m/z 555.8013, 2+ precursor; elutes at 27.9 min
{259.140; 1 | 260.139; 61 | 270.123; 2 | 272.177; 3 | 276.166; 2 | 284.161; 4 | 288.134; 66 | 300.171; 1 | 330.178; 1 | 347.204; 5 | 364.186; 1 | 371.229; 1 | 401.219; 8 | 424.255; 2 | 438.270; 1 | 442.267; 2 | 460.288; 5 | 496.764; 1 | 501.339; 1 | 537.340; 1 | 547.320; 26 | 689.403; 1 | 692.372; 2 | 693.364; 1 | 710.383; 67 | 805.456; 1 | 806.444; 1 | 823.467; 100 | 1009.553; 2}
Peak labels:
- y7, 823.467
- y6, 710.383
- b2, 288.134
- a2, 260.139
- y5, 547.320
- b3, 401.219
- y4, 460.288
- y3, 347.204
- int. WL-28, 272.177
- y6-18, 692.372
- b2-18, 270.123
- y8, 1009.553
- y2, 276.166
- y3-17, 330.178
- int. WL, 300.171
- y7-18, 805.456
- y2-17, 259.140
- y8-17^2+, 496.764
- y6-17, 693.364
- int. LYS, 364.186
- y7-17, 806.444
Best match: TWLYSIATR
Confidence: 0.99
Monoisotopic mass: 1109.5869 Da; Share of listed intensity explained: 97%; Stretches of unproven order: T8-R9

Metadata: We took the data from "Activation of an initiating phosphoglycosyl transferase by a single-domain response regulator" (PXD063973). Source species: Myxococcus xanthus DK 1622. Experimental condition: strain: DK1622 background; material: cells. The digest was prepared with trypsin. Acquisition: HCD on Orbitrap Exploris 480.